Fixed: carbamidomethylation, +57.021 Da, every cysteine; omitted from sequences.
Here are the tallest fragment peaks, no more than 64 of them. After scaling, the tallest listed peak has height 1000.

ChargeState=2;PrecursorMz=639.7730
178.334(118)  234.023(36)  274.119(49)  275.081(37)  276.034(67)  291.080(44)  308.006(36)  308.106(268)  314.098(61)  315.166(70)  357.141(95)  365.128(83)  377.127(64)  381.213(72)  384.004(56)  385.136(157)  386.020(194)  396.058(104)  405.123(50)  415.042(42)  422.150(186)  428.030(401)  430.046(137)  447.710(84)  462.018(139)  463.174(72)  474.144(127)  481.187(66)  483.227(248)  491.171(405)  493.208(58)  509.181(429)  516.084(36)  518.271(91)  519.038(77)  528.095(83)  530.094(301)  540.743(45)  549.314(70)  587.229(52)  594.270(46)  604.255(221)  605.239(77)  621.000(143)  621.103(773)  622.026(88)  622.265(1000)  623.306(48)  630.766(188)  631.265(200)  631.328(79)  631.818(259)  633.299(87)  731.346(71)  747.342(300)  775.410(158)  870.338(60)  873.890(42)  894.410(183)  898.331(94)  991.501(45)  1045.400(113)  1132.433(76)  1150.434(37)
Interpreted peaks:
381.213 y3 +FSK
518.271 y4 +H
633.299 y5 +D
747.342 y6 +N
894.410 y7 +F
447.710 y7²⁺
483.227 y8²⁺ +A
540.743 y9²⁺ +D
314.098 b3 +[Gln->pyro-Glu]-QSD
385.136 b4 +A
898.331 b8
1045.400 b9 +F
1132.433 b10 +S
357.141 a4
870.338 a8
630.766 prec-H2O²⁺
631.265 prec-NH3²⁺
Top hit: [Gln->pyro-Glu]-QSDAFNDHFSK (99%)
Calculated mass: 1277.5313 Da
Precursor error: +0.1 ppm
Bond coverage: 9 of 10
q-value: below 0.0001
Protein: Signal transduction protein TRAP (traP, Q7A2Q4)
Neutral mass: 1277.531 Da

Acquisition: Species: Staphylococcus aureus. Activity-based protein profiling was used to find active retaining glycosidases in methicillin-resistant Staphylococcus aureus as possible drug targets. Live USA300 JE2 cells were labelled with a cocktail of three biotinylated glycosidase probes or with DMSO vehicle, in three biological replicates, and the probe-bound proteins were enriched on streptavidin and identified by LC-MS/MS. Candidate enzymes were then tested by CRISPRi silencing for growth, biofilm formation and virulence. The sample: strain: USA300 JE2; material: cells; medium: tryptic soy agar with 100 mM MgCl2; time: 24 h growth; extract: streptavidin enrichment of probe-labelled proteins. Proteolytic enzyme: trypsin. The mass spectrometer used was LTQ Orbitrap, with CID as the fragmentation method.